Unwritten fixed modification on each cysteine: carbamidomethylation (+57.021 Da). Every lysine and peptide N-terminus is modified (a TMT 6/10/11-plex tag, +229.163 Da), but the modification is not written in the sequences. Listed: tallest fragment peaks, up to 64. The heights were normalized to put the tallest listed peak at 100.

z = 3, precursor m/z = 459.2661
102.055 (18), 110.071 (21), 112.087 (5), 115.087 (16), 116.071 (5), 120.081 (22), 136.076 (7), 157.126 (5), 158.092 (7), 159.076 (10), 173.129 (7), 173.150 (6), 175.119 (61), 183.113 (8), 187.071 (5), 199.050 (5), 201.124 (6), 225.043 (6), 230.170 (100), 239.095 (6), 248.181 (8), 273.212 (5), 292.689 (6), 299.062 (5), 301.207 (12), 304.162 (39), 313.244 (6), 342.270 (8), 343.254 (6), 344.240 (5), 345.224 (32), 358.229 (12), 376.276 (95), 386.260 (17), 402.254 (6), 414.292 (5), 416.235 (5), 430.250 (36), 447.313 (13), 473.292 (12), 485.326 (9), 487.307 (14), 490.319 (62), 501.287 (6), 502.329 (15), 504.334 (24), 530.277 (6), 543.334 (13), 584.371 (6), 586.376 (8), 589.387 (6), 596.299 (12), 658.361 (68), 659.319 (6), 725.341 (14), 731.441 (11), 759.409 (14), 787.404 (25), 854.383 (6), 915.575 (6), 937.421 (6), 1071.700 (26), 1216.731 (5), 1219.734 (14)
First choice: AELDEVNK
Estimated confidence: 99%
Modifications: only the fixed ones
Formula: C54[13C]8H104N12[15N]2O20
Calculated mass: 1374.7760 Da
Source protein: Lamin-B2 (LMNB2, Q03252)
Location: 126-133
Observed mass: 1374.776 Da
Order taken from the database: none
Labelled peaks:
376.276: y1
490.319: y2
589.387: y3
301.207: b1
430.250: b2
543.334: b3
658.361: b4
787.404: b5
473.292: y2-NH3
273.212: a1
402.254: a2
759.409: a5
102.055: imm. E
230.170: intact tag

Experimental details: The sample was sourced from Homo sapiens. Recorded for this sample: material: esophageal biopsy; multiplexed: Barrett's esophagus, paired adjacent normal and non-Barrett's control biopsies. The proteins were cleaved with trypsin. Tandem mass spectra were obtained on Q Exactive HF-X. Fragment m/z values are singly charged equivalents where a charge could be assigned, and as recorded otherwise.